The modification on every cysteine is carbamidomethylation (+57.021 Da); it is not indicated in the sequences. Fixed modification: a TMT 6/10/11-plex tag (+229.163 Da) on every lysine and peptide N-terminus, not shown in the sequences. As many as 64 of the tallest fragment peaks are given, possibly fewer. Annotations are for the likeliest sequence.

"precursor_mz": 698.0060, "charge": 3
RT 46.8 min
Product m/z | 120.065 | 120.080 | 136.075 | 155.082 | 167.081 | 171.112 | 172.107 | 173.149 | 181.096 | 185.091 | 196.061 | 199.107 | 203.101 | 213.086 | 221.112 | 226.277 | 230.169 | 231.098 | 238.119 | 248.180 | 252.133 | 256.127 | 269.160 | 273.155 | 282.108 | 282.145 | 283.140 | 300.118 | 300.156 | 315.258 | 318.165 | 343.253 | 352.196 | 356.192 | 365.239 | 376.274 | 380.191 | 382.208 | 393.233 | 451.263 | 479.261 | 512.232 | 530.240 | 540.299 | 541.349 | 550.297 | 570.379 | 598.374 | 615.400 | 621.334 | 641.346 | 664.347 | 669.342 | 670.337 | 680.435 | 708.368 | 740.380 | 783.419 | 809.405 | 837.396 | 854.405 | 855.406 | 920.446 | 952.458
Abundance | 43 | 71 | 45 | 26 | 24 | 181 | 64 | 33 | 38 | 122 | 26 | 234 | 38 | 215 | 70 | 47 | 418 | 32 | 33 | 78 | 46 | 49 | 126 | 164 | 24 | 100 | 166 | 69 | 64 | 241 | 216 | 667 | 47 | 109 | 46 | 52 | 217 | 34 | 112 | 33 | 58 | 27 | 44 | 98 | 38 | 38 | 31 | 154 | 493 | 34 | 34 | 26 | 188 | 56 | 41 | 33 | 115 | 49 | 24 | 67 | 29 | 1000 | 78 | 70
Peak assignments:
| m/z | ion |
|---|---|
| 855.406 | b5 |
| 230.169 | tag ion |
| 380.191 | internal PPGQ |
| 318.165 | y3 |
| 669.342 | b3 |
| 283.140 | internal PGQ |
| 740.380 | b4 |
| 393.233 | b1 |
| 356.192 | internal GQVA |
| 540.299 | b2 |
| 120.080 | immonium F |
| 221.112 | y2 |
| 952.458 | b6 |
| 300.118 | internal SPD |
| 837.396 | b5-H2O |
| 300.156 | y3-H2O |
| 479.261 | internal PPGQV |
| 256.127 | internal ASP |
| 252.133 | internal PPG |
| 365.239 | a1 |
| 136.075 | immonium Y |
| 530.240 | y5 |
| 120.065 | y1 |
| 550.297 | internal PPGQVA |
| 203.101 | y2-H2O |
| 382.208 | internal PGQV |
| 641.346 | a3 |
| 238.119 | internal ASP-H2O |
| 512.232 | y5-H2O |
| 282.108 | internal SPD-H2O |
Putative IDs:
- YFEADPPGQVAASPDPTT	confident, 99%
Modifications: only the fixed ones
Elemental formula: C91[13C]4H139N20[15N]O32
Monoisotopic mass: 2091.0000 Da
Bond coverage: 10 of 17
Protein: 5-hydroxymethyl-dUMP N-hydrolase (DNPH1, O43598)
Protein positions: 157-174
Residues the ladder does not order: P7-S13, P14-D15

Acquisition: The material is from Homo sapiens. Cell pellets lysed in SDT buffer, FASP trypsin digestion, TMT 6-plex labelling, high-pH reverse-phase fractionation, nanoLC C18 separation, Orbitrap data-dependent top10 HCD acquisition in positive mode. Conditions of this sample: strain: SaOS-2; material: osteosarcoma cells; tmt mix: MST4 overexpression and empty vector control, three replicates each. The proteins were cleaved with trypsin. The fragmentation method was HCD, and the measurements were made on Orbitrap Fusion.